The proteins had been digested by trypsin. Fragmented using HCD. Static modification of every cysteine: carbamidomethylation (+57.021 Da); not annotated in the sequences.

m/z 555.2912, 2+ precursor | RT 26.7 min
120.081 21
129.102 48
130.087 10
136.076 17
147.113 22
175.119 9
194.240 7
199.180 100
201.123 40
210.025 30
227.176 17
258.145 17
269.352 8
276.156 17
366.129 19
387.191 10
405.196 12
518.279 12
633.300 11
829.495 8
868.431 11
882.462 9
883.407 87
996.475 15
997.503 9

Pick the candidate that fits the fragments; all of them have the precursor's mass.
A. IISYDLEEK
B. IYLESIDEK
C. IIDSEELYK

A, i.e. IISYDLEEK. Counting the matched b and y ions gives 8 for A, 3 for B and 4 for C.

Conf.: secure, 99%
Marked peaks: y1-H2O = 129.102, y1-NH3 = 130.087, imm(Y) = 136.076, y1 = 147.113, a2 = 199.180, internal-IS = 201.123, b2 = 227.176, y2-H2O = 258.145, y2 = 276.156, internal-SYD = 366.129, y3-H2O = 387.191, y3 = 405.196, y4 = 518.279, y5 = 633.300, y7 = 883.407, y8 = 996.475